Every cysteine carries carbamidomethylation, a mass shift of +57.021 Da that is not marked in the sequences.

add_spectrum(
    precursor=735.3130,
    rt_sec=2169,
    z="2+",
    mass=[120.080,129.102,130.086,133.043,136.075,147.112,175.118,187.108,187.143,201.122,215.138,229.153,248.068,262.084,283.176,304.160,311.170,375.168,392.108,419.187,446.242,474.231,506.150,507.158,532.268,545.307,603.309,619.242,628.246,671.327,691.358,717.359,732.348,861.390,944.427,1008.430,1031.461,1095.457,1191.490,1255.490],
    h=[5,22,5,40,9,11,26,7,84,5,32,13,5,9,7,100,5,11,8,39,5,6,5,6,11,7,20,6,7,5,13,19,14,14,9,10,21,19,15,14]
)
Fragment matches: y_1 175.118; y_2 304.160; y_3 419.187; y_4 532.268; y_5 603.309; y_6 732.348; y_7 861.390; y_8 1008.430; y_9 1095.457; y_10 1255.490; y_10^2 628.246; b_2 215.138; b_3 375.168; y_8-CH4SO 944.427; y_9-CH4SO 1031.461; y_10-CH4SO 1191.490; y_10-H2O^2 619.242; a_2 187.143; internal CS 248.068; immonium C(cam) 133.043
Sequence: TLCSM(+15.99)EEAIN(+0.98)ER
Confidence in the match: confident, 99%
Alternatives: none close
Formula: C57H96N16O25S2
Calculated mass: 1468.6174 Da
Backbone bonds with an ion: 10 of 11
Source protein: Resistin (RETN, Q9HD89)
Observed mass: 1468.611 Da
Stretches of unproven order: T1-L2

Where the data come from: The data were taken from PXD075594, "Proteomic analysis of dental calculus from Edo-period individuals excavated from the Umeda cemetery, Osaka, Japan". Species sampled: Homo sapiens. Palaeoproteomic analysis of dental calculus from premodern commoners buried in an urban cemetery, used to identify dietary proteins and assess the accessibility of food items. Calculus from each individual was extracted separately, and EDTA and pellet fractions were analysed by LC-MS/MS alongside bone collagen stable isotope analysis. The peptides result from digestion with trypsin. Instrument = Q Exactive Plus; fragmentation = HCD.